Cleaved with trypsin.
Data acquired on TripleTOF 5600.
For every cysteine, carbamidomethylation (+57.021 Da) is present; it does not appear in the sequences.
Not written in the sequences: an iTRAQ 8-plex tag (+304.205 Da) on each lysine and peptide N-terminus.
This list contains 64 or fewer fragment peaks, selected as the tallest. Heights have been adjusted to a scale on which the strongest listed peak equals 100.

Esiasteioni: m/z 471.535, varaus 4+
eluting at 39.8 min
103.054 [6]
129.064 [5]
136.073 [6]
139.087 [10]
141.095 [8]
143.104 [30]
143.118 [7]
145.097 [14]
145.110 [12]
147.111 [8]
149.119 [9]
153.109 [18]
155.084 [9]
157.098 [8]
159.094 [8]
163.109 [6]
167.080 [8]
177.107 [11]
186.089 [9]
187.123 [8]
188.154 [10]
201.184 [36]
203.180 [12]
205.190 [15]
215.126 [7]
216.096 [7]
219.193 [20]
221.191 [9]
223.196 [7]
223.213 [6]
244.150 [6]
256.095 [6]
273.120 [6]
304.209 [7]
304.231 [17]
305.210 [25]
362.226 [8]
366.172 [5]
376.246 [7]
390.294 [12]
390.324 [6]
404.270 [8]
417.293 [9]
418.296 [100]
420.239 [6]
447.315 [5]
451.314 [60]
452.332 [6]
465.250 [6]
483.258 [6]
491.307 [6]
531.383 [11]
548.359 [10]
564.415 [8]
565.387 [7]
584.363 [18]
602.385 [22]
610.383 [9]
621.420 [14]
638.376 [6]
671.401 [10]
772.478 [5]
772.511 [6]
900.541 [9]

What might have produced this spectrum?
LPSLGAGFSQGLK - 99%

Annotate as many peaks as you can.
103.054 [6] [?]
129.064 [5] [?]
136.073 [6] [?]
139.087 [10] [?]
141.095 [8] [?]
143.104 [30] [?]
143.118 [7] [?]
145.097 [14] [?]
145.110 [12] [?]
147.111 [8] [?]
149.119 [9] [?]
153.109 [18] [?]
155.084 [9] [?]
157.098 [8] [?]
159.094 [8] [?]
163.109 [6] [?]
167.080 [8] [?]
177.107 [11] [?]
186.089 [9] [?]
187.123 [8] [?]
188.154 [10] [?]
201.184 [36] [?]
203.180 [12] [?]
205.190 [15] [?]
215.126 [7] [?]
216.096 [7] [?]
219.193 [20] [?]
221.191 [9] [?]
223.196 [7] [?]
223.213 [6] [?]
244.150 [6] [?]
256.095 [6] [?]
273.120 [6] [internal-SQG]
304.209 [7] [?]
304.231 [17] [?]
305.210 [25] [whole tag]
362.226 [8] [?]
366.172 [5] [?]
376.246 [7] [?]
390.294 [12] [a1]
390.324 [6] [?]
404.270 [8] [?]
417.293 [9] [?]
418.296 [100] [b1]
420.239 [6] [?]
447.315 [5] [?]
451.314 [60] [y1]
452.332 [6] [?]
465.250 [6] [?]
483.258 [6] [?]
491.307 [6] [?]
531.383 [11] [?]
548.359 [10] [?]
564.415 [8] [?]
565.387 [7] [?]
584.363 [18] [b3-H2O]
602.385 [22] [b3]
610.383 [9] [?]
621.420 [14] [y3]
638.376 [6] [?]
671.401 [10] [?]
772.478 [5] [b5]
772.511 [6] [?]
900.541 [9] [b7]

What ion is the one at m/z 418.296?
Peak m/z 418.296 -> b1: the first residue (L), charge 1+.

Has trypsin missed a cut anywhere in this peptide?
Missed sites: 0.